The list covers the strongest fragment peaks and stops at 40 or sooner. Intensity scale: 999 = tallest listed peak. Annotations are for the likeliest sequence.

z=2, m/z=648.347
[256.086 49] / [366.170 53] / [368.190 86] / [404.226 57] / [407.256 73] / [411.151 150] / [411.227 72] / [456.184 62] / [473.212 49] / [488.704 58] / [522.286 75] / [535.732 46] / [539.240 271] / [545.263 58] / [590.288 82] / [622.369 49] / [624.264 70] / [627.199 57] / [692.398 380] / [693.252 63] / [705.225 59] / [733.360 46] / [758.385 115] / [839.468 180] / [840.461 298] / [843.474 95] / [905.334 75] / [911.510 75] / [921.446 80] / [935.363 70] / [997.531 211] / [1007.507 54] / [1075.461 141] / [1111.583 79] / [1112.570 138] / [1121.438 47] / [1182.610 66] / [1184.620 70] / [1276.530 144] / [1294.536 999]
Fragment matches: 368.19 [b4-H2O], 411.23 [y7-H2O 2+], 522.29 [y4], 692.40 [y6], 839.47 [y7], 997.53 [y9], 1111.58 [y10], 1182.61 [y11]
Top candidate: LANSAFAVDLFK [firm]
Modifications: none
Matched intensity: 23%
Bond coverage: 6 of 11
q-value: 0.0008
Protein: Serpin B5 (Serpinb5, P70124)
Protein positions: 6-17
Protein's organism: Mus musculus
Order not fixed by the main ion series: S4-A5, A7-V8, D9-K12

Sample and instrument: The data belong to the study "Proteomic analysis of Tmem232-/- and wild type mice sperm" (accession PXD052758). Derived from Mus musculus. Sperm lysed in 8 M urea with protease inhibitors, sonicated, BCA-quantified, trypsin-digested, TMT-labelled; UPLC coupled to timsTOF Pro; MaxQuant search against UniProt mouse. Conditions of this sample: material: sperm from caudal epididymis; time: 8 weeks old; multiplexed genotypes: Tmem232 knockout and wild type. Enzyme: trypsin. What were the spectra measured on? timsTOF Pro. Multiply charged fragments may be listed at their singly charged m/z, since the data were charge-deconvoluted.